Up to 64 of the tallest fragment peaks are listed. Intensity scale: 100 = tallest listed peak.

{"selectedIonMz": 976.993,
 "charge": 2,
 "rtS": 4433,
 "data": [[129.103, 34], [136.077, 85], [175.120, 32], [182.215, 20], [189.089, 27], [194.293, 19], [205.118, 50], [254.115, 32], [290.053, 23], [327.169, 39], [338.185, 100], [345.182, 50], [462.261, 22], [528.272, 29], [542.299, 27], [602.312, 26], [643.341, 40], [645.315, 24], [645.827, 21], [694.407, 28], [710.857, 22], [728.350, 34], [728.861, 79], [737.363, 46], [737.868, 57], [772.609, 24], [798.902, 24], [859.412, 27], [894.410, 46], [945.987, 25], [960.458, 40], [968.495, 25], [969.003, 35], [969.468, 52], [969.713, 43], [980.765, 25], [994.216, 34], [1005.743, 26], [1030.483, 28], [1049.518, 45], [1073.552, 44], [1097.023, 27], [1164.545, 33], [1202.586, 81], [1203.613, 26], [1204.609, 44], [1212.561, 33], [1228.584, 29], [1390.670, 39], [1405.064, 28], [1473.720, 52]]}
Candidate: KENVATTDTLESTTVGTSV, almost certain, 99%
Modified residues: none; Molecular formula: C80H137N21O35; Theoretical neutral mass: 1951.9586 Da; Intensity explained: 33%; Cleavages seen: 10 of 18; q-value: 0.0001; From protein: Lysine--tRNA ligase (KARS1, Q15046); Position in protein: 579-597; Protein's organism: Homo sapiens; Neutral mass: 1951.971 Da; Order not shown by the fragments: K1-A5, T7-D8, V15-T17, S18-V19
Peak annotations:
205.118  y2
345.182  y4-H2O
462.261  y5
528.272  b10-H2O++
542.299  b5
643.341  b6
645.315  b12++
737.363  b14-H2O++
737.868  b14-H2O++ isotope
859.412  b8
960.458  b9
1073.552  b10
1202.586  b11
1390.670  b13
1473.720  b14-H2O

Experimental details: The sample was prepared from Homo sapiens. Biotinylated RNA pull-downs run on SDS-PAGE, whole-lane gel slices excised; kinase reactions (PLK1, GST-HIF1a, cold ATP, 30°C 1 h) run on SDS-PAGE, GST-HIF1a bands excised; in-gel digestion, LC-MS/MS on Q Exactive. Sample conditions: material: RNA pull-down eluate; treatment: bait: biotinylated sense HILPS RNA. Digestion was done with trypsin. The measurements used Q Exactive as the mass spectrometer and HCD for fragmentation.